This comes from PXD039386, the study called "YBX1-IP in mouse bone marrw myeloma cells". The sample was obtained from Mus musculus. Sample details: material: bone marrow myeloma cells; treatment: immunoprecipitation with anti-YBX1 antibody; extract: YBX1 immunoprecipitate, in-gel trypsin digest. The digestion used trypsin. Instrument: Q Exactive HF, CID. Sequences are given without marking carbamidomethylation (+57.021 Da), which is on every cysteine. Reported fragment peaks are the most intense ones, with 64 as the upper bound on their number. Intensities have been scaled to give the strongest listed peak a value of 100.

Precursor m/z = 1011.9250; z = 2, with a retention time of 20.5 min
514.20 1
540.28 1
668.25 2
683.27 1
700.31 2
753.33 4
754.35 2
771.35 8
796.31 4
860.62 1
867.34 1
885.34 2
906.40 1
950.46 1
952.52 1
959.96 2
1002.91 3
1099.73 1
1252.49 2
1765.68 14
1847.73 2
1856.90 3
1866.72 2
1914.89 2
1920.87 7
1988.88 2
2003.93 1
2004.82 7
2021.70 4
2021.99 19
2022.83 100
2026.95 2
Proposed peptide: VGTPNACAPCAGAGACSGGCK, probability 90%
Modified residues: only the fixed ones; Elemental formula: C77H127N27O29S4; Calculated mass: 2021.8176 Da; Error: +8.8 ppm; Explained intensity: 70%; Backbone bonds with an ion: 8 of 20; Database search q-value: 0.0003; Organism: Mus musculus; Observed mass: 2021.835 Da; Cleavage: one end was not made by the enzyme; Residues whose order the peaks leave open: V1-G2, P4-A6, P9-G12, G14-A15, C16-K21
Peak labels: [(668.25, "y6"), (796.31, "y8"), (867.34, "y9"), (1252.49, "y13"), (1765.68, "y18"), (1866.72, "y19"), (540.28, "b6"), (700.31, "b7"), (771.35, "b8"), (683.27, "b7-NH3"), (753.33, "b8-H2O"), (1002.91, "precursor-H2O^2+"), (2022.83, "precursor")]